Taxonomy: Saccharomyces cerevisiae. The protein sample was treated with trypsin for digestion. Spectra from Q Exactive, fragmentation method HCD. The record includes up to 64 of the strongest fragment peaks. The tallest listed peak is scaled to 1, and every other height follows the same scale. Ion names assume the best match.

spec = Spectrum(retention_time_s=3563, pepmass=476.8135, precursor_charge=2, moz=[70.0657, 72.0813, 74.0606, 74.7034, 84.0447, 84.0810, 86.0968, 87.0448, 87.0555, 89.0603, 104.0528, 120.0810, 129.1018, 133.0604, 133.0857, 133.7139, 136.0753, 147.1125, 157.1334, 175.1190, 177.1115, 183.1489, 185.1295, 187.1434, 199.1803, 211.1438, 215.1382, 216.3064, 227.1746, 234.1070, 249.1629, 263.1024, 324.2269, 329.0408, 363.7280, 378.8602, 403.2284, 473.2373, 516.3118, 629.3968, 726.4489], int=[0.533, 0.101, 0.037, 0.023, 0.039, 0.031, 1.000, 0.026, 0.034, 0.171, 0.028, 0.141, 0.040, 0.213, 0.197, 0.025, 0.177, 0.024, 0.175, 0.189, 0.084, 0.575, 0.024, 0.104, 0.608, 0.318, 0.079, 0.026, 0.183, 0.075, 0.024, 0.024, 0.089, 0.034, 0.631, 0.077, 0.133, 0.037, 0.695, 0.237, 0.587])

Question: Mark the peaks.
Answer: y1 +R 175.1190, y3 +LD 403.2284, y4 +L 516.3118, y5 +I 629.3968, y6 +P 726.4489, y6^2 363.7280, b2 +LL 227.1746, b3 +P 324.2269, a2 199.1803, internal LP-CO 183.1489, internal LP 211.1438, Imm-P 70.0657, Imm-L/I 86.0968

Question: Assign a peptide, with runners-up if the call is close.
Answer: LLPILLDR - 0.99

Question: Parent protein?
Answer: U2 snRNP component HSH155 (HSH155, P49955), residues 204 to 211.

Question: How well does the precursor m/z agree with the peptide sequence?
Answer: Computed m/z 476.8131, giving +0.8 ppm error.

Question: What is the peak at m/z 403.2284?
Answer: Peak at m/z 403.2284, assigned y3: the last 3 residues (LDR), charge 1+.